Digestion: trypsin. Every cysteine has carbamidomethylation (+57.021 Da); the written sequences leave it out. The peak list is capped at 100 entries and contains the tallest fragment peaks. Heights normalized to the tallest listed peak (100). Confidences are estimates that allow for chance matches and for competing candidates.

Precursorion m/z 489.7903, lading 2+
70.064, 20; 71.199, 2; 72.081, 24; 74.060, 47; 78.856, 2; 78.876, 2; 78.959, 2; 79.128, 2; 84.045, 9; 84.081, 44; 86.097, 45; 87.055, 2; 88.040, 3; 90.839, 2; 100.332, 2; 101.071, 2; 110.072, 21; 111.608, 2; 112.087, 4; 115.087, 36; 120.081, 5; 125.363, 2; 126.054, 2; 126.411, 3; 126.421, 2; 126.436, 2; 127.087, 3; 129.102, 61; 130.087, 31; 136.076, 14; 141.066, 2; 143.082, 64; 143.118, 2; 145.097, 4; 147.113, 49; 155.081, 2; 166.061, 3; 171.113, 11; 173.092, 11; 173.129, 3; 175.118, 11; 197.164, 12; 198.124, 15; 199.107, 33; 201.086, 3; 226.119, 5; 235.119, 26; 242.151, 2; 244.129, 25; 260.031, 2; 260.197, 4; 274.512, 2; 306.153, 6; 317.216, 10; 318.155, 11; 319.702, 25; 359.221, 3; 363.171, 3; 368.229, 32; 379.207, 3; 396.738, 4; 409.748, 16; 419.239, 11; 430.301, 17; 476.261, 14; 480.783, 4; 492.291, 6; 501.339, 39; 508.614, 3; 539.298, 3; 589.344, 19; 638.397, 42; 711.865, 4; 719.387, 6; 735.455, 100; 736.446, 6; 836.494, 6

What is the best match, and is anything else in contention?
AATPHAIGLK
Match probability: 0.99

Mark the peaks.
y1 at 147.113 | y2 at 260.197 | y3 at 317.216 | y4 at 430.301 | y5 at 501.339 | y6 at 638.397 | y6++ at 319.702 | y7 at 735.455 | y7++ at 368.229 | y8 at 836.494 | b2 at 143.082 | b3 at 244.129 | b8 at 719.387 | y1-H2O at 129.102 | y1-NH3 at 130.087 | y8-H2O++ at 409.748 | b3-H2O at 226.119 | a2 at 115.087 | prec-H2O++ at 480.783 | IG-CO internal at 143.118 | AT-CO internal at 145.097 | AT-H2O internal at 155.081 | IG internal at 171.113 | AT internal at 173.092 | TP internal at 199.107 | PH internal at 235.119 | AIG internal at 242.151 | PHA internal at 306.153 | HAIG internal at 379.207 | PHAI internal at 419.239 | PHAIG internal at 476.261 | PHAIGL internal at 589.344 | immonium P at 70.064 | immonium T at 74.060 | immonium K-NH3 at 84.081 | immonium L/I at 86.097 | immonium H at 110.072

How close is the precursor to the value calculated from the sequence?
We calculate m/z 489.7902, so the error is +0.2 ppm.

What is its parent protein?
Uncharacterized protein (SMACR_01511, A0A8S8ZJU7), residues 477 to 486.